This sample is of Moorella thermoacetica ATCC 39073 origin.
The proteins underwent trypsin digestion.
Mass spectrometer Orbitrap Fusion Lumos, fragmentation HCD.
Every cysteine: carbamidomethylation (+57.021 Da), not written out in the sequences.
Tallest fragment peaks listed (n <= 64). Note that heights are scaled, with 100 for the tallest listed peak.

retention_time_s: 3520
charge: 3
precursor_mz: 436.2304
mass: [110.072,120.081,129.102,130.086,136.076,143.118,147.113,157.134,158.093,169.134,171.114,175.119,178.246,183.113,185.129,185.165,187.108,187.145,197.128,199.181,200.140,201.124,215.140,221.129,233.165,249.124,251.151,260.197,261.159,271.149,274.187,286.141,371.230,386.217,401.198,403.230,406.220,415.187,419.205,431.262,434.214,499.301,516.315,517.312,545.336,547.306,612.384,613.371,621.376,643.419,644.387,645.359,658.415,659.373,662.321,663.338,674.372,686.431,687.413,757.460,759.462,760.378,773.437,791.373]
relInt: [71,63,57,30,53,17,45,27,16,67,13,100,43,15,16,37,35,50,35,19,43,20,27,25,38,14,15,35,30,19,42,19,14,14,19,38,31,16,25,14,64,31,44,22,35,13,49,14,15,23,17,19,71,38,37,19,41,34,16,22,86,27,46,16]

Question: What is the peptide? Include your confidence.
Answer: RNYLDELEVR (confidence 99%)

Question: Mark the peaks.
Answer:
175.119: y1
434.214: b3
136.076: imm(Y)
516.315: y4
274.187: y2
403.230: y3
662.321: b5
406.220: a3
760.378: y6
271.149: b2
645.359: y5
791.373: b6
158.093: y1-NH3
547.306: b4

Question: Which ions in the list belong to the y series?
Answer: y1, y2, y3, y4, y5 and y6.